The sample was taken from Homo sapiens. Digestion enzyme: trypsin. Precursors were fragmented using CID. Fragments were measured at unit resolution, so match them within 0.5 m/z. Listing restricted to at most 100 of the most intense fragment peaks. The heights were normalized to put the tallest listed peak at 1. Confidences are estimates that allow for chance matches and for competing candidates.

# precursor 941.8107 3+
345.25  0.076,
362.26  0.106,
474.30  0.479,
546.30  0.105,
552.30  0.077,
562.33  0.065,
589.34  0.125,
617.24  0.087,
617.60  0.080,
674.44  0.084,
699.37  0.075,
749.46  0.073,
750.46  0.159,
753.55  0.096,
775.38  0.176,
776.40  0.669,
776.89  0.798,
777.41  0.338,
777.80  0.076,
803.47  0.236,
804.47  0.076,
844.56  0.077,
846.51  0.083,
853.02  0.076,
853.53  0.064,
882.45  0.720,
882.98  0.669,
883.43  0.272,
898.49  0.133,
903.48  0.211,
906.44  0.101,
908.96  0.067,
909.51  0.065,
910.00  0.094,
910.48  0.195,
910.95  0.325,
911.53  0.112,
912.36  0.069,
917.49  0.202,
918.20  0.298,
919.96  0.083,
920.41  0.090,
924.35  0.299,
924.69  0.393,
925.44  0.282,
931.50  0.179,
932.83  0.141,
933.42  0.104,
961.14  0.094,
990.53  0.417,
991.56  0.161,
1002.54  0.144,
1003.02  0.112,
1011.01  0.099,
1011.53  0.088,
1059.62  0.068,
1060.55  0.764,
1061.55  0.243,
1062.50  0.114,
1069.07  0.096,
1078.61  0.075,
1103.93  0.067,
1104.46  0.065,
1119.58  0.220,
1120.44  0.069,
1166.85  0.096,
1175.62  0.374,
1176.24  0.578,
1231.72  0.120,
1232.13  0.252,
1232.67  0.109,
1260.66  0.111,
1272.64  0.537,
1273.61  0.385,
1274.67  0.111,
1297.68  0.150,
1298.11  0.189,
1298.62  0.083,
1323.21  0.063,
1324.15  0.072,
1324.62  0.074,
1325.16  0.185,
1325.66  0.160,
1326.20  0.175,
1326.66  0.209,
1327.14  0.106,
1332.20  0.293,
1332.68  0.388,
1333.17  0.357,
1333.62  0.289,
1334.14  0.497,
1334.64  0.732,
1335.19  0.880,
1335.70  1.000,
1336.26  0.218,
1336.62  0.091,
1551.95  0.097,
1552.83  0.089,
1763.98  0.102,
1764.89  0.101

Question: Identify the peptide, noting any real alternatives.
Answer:
1. [TMTpro]-GPSAGEQEPDK[TMTpro]ESGASVDEVAR | 0.99

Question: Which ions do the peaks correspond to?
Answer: y3 +VAR = 345.25 | y4 +E = 474.30 | y5 +D = 589.34 | y7 +SV = 775.38 | y8 +A = 846.51 | y9 +G = 903.48 | y10 +S = 990.53 | y11 +E = 1119.58 | y12 +K[TMTpro] = 1551.95 | y12(2+) = 776.89 | y14 +PD = 1763.98 | y14(2+) = 882.45 | y16(2+) +QE = 1011.01 | y18(2+) +GE = 1103.93 | b1 +[TMTpro]-G = 362.26 | b3 +PS = 546.30 | b4 +A = 617.24 | b5 +G = 674.44 | b6 +E = 803.47 | b7 +Q = 931.50 | b8 +E = 1060.55 | b10 +PD = 1272.64 | b11(2+) +K[TMTpro] = 853.02 | b12(2+) +E = 917.49 | b13(2+) +S = 961.14 | b18(2+) = 1175.62 | b21(2+) +EVA = 1325.16 | b16-18(2+) = 1059.62 | b18-18(2+) = 1166.85 | b6 iso1 = 804.47 | y10 iso1 = 991.56 | b8 iso1 = 1061.55 | y11 iso1 = 1120.44 | b10 iso1 = 1273.61 | y12 iso1 = 1552.83 | y14 iso1 = 1764.89